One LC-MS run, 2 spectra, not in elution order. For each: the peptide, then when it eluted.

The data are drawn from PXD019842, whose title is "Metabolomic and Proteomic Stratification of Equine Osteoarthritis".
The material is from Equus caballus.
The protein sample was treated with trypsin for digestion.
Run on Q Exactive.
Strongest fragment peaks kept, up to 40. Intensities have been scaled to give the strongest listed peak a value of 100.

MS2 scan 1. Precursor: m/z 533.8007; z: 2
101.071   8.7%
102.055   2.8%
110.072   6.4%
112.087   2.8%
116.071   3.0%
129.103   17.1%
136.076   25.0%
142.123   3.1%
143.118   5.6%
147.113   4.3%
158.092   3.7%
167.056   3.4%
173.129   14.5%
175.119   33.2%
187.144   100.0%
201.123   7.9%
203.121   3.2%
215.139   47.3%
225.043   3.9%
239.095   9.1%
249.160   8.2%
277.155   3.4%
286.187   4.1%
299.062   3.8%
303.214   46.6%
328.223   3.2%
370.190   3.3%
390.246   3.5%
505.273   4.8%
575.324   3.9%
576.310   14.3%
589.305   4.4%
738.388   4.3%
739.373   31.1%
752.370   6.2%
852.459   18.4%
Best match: TLIYASN(deam)KR
Estimated confidence: confident, 99%
Identified fragments: {"a2": 187.14, "b2": 215.14, "y2": 303.21, "y1": 175.12, "y6": 739.37, "Imm-Y": 136.08, "y7": 852.46, "y5": 576.31, "int(IY-CO)": 249.16, "y4": 505.27, "y2-NH3": 286.19, "y1-NH3": 158.09, "int(IY)": 277.16, "y6++": 370.19, "b3": 328.22, "Imm-R-NH3": 112.09}
Recorded at 22.4 min

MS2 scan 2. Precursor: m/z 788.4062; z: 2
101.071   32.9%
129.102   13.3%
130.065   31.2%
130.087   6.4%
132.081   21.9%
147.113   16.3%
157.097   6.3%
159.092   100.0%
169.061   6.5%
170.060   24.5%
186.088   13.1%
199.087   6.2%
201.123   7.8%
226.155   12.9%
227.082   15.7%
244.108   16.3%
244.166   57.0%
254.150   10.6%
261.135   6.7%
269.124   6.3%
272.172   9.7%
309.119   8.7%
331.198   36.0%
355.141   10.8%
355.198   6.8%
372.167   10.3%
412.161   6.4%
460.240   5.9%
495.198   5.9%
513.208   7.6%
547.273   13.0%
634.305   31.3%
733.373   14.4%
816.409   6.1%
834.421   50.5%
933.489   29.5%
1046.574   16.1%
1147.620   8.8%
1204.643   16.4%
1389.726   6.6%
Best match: WGQGTLVTVSSESPK
Estimated confidence: confident, 99%
Identified fragments: {"Imm-W": 159.09, "y2": 244.17, "y8": 834.42, "y3": 331.20, "Imm-Q": 101.07, "y6": 634.31, "y9": 933.49, "y12": 1204.64, "b2": 244.11, "y1": 147.11, "y10": 1046.57, "y7": 733.37, "y1-H2O": 129.10, "int(GQ)": 186.09, "y5": 547.27, "y2-H2O": 226.16, "b3-NH3": 355.14, "b3": 372.17, "y11": 1147.62, "int(VT)": 201.12, "b5-NH3": 513.21, "y14": 1389.73, "b4-NH3": 412.16, "y1-NH3": 130.09, "y8-H2O": 816.41, "y4": 460.24}
Recorded at 33.9 min